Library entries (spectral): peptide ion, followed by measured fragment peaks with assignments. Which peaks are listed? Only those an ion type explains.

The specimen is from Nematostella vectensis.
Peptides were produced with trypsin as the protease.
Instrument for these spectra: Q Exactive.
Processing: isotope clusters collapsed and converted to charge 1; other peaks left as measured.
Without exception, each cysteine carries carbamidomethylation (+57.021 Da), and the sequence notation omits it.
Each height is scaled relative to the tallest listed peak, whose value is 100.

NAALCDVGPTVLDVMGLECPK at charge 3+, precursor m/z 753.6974
1) 186.087 | 22.3 [b2]
2) 244.165 | 26.0 [y2]
3) 257.125 | 21.7 [b3]
4) 370.210 | 10.6 [b4]
5) 404.196 | 28.8 [y3]
6) 533.237 | 16.6 [y4]
7) 646.328 | 13.8 [y5]
8) 703.344 | 100.0 [y6]
9) 744.333 | 23.2 [b7]
10) 834.384 | 73.6 [y7]
11) 933.453 | 24.5 [y8]
12) 981.439 | 18.2 [b10-H2O]
13) 1048.478 | 40.8 [y9]
14) 1080.513 | 32.9 [b11-H2O]
15) 1098.526 | 13.7 [b11]
16) 1161.567 | 22.7 [y10]
17) 1326.637 | 10.7 [b13]
Certainty: 99%

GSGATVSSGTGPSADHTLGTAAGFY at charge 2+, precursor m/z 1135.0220
1) 182.082 | 12.5 [y1]
2) 184.072 | 12.9 [b3-H2O]
3) 201.124 | 6.9 [internal TV]
4) 212.103 | 13.3 [internal GAT-H2O]
5) 230.114 | 7.4 [internal GAT]
6) 245.126 | 6.2 [a4]
7) 273.120 | 17.1 [b4]
8) 276.135 | 5.9 [internal AGF]
9) 329.149 | 24.8 [y2]
10) 347.173 | 6.2 [internal AAGF]
11) 356.155 | 42.1 [b5-H2O]
12) 374.166 | 22.7 [b5]
13) 425.179 | 7.6 [internal ADHT]
14) 445.242 | 6.8 [a6]
15) 455.226 | 66.8 [b6-H2O]
16) 473.237 | 11.7 [b6]
17) 542.260 | 13.1 [b7-H2O]
18) 629.292 | 14.3 [y6]
19) 844.383 | 6.4 [b11-H2O]
20) 1037.510 | 31.3 [y10]
21) 1407.660 | 33.1 [y14]
22) 1446.662 | 6.7 [y15-H2O]
23) 1464.666 | 23.5 [y15]
24) 1565.726 | 25.4 [y16]
25) 1622.740 | 12.1 [y17]
26) 1709.776 | 40.9 [y18]
27) 1778.797 | 6.0 [y19-H2O]
28) 1796.803 | 100.0 [y19]
Certainty: 99%